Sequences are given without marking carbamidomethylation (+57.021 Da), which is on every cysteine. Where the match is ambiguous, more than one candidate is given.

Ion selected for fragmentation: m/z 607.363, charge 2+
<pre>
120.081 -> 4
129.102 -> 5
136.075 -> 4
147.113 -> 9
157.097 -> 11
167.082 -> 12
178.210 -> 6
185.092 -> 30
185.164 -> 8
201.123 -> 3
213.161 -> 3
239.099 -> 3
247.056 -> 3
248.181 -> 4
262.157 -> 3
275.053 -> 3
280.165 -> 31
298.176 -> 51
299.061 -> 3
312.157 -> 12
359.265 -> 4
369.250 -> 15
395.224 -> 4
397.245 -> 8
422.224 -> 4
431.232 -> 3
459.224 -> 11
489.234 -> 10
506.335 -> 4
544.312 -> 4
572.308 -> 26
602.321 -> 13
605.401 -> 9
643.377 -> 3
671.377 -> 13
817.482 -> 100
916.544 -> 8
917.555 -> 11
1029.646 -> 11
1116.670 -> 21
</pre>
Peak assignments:
immonium F	120.08
y(1)-H2O	129.10
y(1)	147.11
a(2)	157.10
b(2)-H2O	167.08
b(2)	185.09
internal-LV-CO	185.16
internal-SL	201.12
internal-LV	213.16
b(3)-H2O	280.17
b(3)	298.18
internal-VPD	312.16
y(3)	359.27
a(4)	369.25
b(4)	397.25
internal-PDVF	459.22
y(4)	506.34
internal-PDVFL	572.31
y(5)	605.40
internal-PDVFLV	671.38
y(7)	817.48
y(8)	916.54
y(9)	1029.65
y(10)	1116.67
Hits:
  PSLVPDVFLVK - 99%
Calculated mass: 1212.7118 Da | Share of listed intensity explained: 83% | Cleavages seen: 8 of 10 | Precursor neutral mass: 1212.711 Da | Termini: one end was not made by the enzyme | Order not fixed by the main ion series: P5-D6, L9-V10

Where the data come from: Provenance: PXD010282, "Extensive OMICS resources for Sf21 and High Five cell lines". Organisms in this study: Spodoptera frugiperda and Trichoplusia ni. The sample: strain: High Five; material: cells; extract: tryptic peptides, high pH reversed-phase prefractionated; method: MaxQuant Andromeda peak list, HCD FTMS. Proteins were cut into peptides with trypsin. Multiply charged fragments may be listed at their singly charged m/z, since the data were charge-deconvoluted.